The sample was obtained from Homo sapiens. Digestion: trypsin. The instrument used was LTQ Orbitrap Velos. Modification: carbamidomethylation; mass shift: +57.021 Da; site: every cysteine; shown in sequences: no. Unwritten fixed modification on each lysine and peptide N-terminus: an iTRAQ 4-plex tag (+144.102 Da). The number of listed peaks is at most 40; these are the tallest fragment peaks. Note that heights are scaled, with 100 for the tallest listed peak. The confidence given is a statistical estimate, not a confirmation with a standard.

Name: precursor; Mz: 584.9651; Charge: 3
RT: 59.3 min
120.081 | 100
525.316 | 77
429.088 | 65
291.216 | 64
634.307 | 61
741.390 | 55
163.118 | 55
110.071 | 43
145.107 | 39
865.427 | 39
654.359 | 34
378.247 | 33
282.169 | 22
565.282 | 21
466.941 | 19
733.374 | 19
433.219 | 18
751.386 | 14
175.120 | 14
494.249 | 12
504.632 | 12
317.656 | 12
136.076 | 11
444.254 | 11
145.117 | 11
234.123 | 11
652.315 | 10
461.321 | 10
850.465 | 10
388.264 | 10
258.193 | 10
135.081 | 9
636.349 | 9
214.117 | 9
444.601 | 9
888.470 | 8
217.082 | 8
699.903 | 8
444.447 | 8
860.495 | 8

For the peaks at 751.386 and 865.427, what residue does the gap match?
The residue mass of asparagine (N) is 114.043, which matches the gap of 114.041.

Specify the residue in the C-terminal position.
Residue: lysine (K).

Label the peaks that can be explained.
291.216 [y1 +K], 378.247 [y2 +S], 525.316 [y3 +F], 654.359 [y4 +E], 741.390 [y5 +S], 282.169 [b1 +H], 494.249 [b3 +PD], 565.282 [b4 +A], 652.315 [b5 +S], 751.386 [b6 +V], 865.427 [b7 +N], 433.219 [b7²⁺], 636.349 [y4-H2O], 634.307 [b5-H2O], 317.656 [b5-H2O²⁺], 733.374 [b6-H2O], 214.117 [internal VN], 217.082 [internal SE], 110.071 [H immonium], 120.081 [F immonium], 145.107 [intact tag]

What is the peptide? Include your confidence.
  HPDASVNFSEFSK [near certain]

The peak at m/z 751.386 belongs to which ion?
m/z 751.386 corresponds to b6, i.e. the first 6 residues (HPDASV), charge 1+.

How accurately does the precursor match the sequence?
theoretical_mz=584.9647; error=+0.7 ppm.